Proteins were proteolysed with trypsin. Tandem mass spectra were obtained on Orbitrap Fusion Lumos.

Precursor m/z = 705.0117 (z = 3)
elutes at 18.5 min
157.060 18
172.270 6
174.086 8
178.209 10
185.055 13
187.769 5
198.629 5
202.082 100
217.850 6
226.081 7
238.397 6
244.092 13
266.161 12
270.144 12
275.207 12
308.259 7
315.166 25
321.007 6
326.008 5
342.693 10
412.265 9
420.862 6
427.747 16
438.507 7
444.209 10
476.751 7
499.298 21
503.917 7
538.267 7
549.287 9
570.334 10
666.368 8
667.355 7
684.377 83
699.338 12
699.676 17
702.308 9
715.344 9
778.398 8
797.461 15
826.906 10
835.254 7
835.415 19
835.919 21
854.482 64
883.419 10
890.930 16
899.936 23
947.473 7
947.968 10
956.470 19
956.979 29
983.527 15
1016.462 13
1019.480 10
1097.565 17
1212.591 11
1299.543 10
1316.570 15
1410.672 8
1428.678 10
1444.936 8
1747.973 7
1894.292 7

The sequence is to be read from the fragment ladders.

The precursor ion (m/z 705.0117, charge 3+) has a neutral mass of 2112.013 Da.

From a start of water plus a proton (19.018), the y ions read from the C-terminal end:
y2 275.207: +256.189 = a mass that would fit K + K
y3 412.265: +137.058 = H
y4 499.298: +87.033 = S
y5 570.334: +71.036 = A
y6 684.377: +114.043 = N
y7 797.461: +113.084 = L/I
y8 854.482: +57.021 = G
y9 983.527: +129.045 = E
y10 1097.565: +114.038 = N
y11 1212.591: +115.026 = D
Gap from the last y ion to MH+: 900.43 = residues not identified by this step

b series, N-terminal residue first, counted from a proton (1.007):
b2 202.082: +201.075 = perhaps N + S (order unknown)
b3 315.166: +113.084 = L/I
b4 444.209: +129.043 = E
b ion 1016.462: +572.253 = residues not identified by this step
b ion 1316.570: +300.108 = perhaps H + Y, or N + W (order unknown)

From b 444.209, y 1212.591 and the neutral mass: 457.23 = residues not identified by this step

That gives [gap 201.075]LE[gap 457.23]DNEGLNASH[gap 256.189]; these steps do not settle the rest. Read L as L or I.

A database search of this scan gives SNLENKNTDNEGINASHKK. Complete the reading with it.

SN weighs 201.075, for the gap of 201.075.
NKNT weighs 457.228, for the gap of 457.23.
KK weighs 256.190, for the gap of 256.189.
The whole peptide comes to 2112.020 Da, against 2112.013 measured.

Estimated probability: 0.99
Ion assignments: {"b(2)": 202.082, "y(6)": 684.377, "y(8)": 854.482, "y(17)++ isotope": 956.979, "b(3)": 315.166, "y(16)++": 899.936, "y(4)": 499.298, "y(15)++ isotope": 835.919, "y(17)++": 956.470, "y(15)++": 835.415, "precursor-NH3+++ isotope": 699.676, "y(10)": 1097.565, "y(16)-H2O++": 890.930, "y(8)++": 427.747, "y(7)": 797.461, "b(12)": 1316.570, "y(9)": 983.527, "b(9)": 1016.462, "b(2)-NH3": 185.055, "internal EN": 244.092, "internal HK": 266.161, "precursor-NH3+++": 699.338, "y(2)": 275.207, "y(11)": 1212.591, "y(17)-NH3++": 947.968, "b(4)": 444.209, "b(12)-NH3": 1299.543, "b(8)-H2O": 883.419, "y(15)-NH3++": 826.906, "y(5)": 570.334, "y(6)++": 342.693, "y(10)++": 549.287, "y(3)": 412.265, "y(14)++": 778.398, "a(2)": 174.086, "y(6)-H2O": 666.368, "y(6)-NH3": 667.355, "y(17)-H2O++": 947.473, "internal EN-H2O": 226.081}